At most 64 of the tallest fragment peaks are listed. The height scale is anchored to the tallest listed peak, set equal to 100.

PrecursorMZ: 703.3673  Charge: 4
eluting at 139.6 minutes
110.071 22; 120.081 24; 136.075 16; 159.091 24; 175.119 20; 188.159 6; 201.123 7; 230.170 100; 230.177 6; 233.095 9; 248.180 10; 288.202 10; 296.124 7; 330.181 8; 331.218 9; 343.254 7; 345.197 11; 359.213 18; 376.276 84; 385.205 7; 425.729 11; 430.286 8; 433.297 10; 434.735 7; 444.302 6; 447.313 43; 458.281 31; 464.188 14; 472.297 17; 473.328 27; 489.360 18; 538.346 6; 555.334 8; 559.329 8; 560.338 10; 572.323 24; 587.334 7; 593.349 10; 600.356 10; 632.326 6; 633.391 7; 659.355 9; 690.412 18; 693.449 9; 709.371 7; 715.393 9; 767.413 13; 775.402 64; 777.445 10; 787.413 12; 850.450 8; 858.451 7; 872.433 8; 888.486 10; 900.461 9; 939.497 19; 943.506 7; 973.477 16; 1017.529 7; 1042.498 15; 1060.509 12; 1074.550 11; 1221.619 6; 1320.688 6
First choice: (+229.16)-ELSTDIEGFVHPGHGDLSGWAK(+229.16)
Posterior probability: 99%
Chemical formula: C121[13C]8H194N30[15N]2O38 | Precursor mass error: -1.4 ppm | Share of listed intensity explained: 53% | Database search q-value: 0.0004 | Species: Sus scrofa | Observed mass: 2809.440 Da
Fragment matches:
- 376.276: y1+
- 447.313: y2+
- 633.391: y3+
- 690.412: y4+
- 777.445: y5+
- 359.213: b1+
- 472.297: b2+
- 559.329: b3+
- 775.402: b5+
- 888.486: b6+
- 1017.529: b7+
- 1074.550: b8+
- 1221.619: b9+
- 1320.688: b10+
- 430.286: y2-NH3+
- 331.218: a1+
- 444.302: a2+
- 201.123: internal LS
- 464.188: internal PGHGD
- 110.071: H immonium
- 120.081: F immonium
- 159.091: W immonium
- 230.170: tag ion

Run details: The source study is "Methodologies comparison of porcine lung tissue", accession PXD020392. The sample originates from Sus scrofa domesticus. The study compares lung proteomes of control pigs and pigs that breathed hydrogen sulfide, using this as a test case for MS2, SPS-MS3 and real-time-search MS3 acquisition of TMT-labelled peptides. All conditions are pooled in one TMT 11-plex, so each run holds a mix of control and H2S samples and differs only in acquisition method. Experimental condition: material: lung tissue; tmt mix: control and hydrogen sulfide inhalation lung samples; fraction: fraction 4. Proteolysis: trypsin. Mass spectrometer: Orbitrap Fusion Lumos. Fragmentation method: HCD.